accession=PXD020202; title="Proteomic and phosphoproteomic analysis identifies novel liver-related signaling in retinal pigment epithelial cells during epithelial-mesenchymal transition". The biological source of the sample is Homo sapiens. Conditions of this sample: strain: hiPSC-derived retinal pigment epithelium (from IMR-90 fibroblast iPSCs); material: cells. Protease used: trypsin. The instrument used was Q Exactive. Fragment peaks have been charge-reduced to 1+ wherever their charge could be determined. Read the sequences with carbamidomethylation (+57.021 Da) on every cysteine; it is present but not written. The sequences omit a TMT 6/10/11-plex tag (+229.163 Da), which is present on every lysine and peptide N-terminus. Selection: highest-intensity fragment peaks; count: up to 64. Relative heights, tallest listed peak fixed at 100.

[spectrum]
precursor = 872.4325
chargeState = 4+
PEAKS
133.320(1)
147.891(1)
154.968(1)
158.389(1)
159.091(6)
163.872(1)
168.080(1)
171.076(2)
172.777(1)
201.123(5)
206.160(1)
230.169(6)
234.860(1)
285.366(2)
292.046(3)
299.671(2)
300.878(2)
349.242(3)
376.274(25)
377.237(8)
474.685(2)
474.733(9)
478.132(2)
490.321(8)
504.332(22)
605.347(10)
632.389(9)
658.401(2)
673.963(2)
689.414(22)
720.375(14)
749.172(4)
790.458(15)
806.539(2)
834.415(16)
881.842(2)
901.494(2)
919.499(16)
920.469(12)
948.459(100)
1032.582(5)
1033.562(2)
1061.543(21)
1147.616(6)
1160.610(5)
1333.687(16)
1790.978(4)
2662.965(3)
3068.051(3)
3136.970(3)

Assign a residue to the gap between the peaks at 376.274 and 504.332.
A difference of 128.058 is observed; it matches glutamine (Q), residue mass 128.059.

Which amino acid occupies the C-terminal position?
K, that is, lysine.

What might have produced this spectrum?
{"FLDDNNIVTSSGDTTCALWDIETGQQK": 0.99}

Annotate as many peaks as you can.
376.27 is y1 | 504.33 is y2 | 632.39 is y3 | 689.41 is y4 | 790.46 is y5 | 919.50 is y6 | 1032.58 is y7 | 1147.62 is y8 | 1333.69 is y9 | 377.24 is b1 | 490.32 is b2 | 605.35 is b3 | 720.38 is b4 | 834.42 is b5 | 948.46 is b6 | 1061.54 is b7 | 1160.61 is b8 | 901.49 is y6-H2O | 349.24 is a1 | 920.47 is a6 | 201.12 is int(VT) | 159.09 is imm W | 230.17 is tag ion

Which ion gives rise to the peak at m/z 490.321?
m/z 490.321 is identified as b2, representing the first 2 residues (FL), charge 1+.

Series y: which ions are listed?
y1, y2, y3, y4, y5, y6, y7, y8 and y9.

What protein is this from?
Guanine nucleotide-binding protein G(I)/G(S)/G(T) subunit beta-3 (GNB3, P16520), residues 151 to 177.